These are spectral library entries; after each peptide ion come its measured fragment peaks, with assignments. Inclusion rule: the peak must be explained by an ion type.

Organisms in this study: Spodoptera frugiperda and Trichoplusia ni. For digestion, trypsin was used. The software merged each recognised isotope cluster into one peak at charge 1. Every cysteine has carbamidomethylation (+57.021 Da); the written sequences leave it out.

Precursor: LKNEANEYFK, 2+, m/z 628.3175
120.081 : 2 (immonium F)
129.102 : 72 (y1-18)
130.086 : 5 (y1-17)
136.076 : 2 (immonium Y)
147.113 : 14 (y1)
242.186 : 14 (b2)
294.181 : 12 (y2)
315.131 : 2 (int. NEA)
356.231 : 7 (b3)
457.246 : 7 (y3)
586.288 : 2 (y4)
700.333 : 6 (y5)
771.367 : 19 (y6)
882.398 : 2 (y7-18)
900.417 : 19 (y7)
997.427 : 8 (y8-17)
1014.453 : 100 (y8)
1125.531 : 6 (y9-17)
1142.551 : 29 (y9)
1255.629 : 34 (prec)
Confidence in the match: very strong, 99%

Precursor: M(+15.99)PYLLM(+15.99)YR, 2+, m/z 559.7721
136.076 : 30 (immonium Y)
175.119 : 20 (y1)
181.098 : 24 (b2-64)
485.218 : 31 (y3)
534.304 : 32 (y4-64)
598.303 : 95 (y4)
647.392 : 32 (y5-64)
711.390 : 100 (y5)
810.450 : 75 (y6-64)
874.447 : 79 (y6)
971.500 : 31 (y7)
Confidence in the match: very strong, 99%

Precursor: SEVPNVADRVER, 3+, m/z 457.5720
175.119 : 14 (y1)
189.087 : 15 (a2)
197.129 : 1 (int. VP)
212.103 : 5 (int. PN)
217.082 : 23 (b2)
280.170 : 1 (y4(2+))
559.334 : 1 (y4)
728.370 : 3 (y6-17)
844.469 : 2 (y7)
941.473 : 3 (y8-17)
958.509 : 5 (y8)
1038.531 : 2 (y9-17)
1055.560 : 100 (y9)
1154.627 : 30 (y10)
Confidence in the match: very strong, 99%

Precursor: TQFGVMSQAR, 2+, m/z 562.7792
120.080 : 3 (immonium F)
175.120 : 3 (y1)
230.114 : 36 (b2)
377.181 : 3 (b3)
461.247 : 10 (y4)
592.288 : 21 (y5)
748.379 : 44 (y7)
895.445 : 100 (y8)
Confidence in the match: very strong, 99%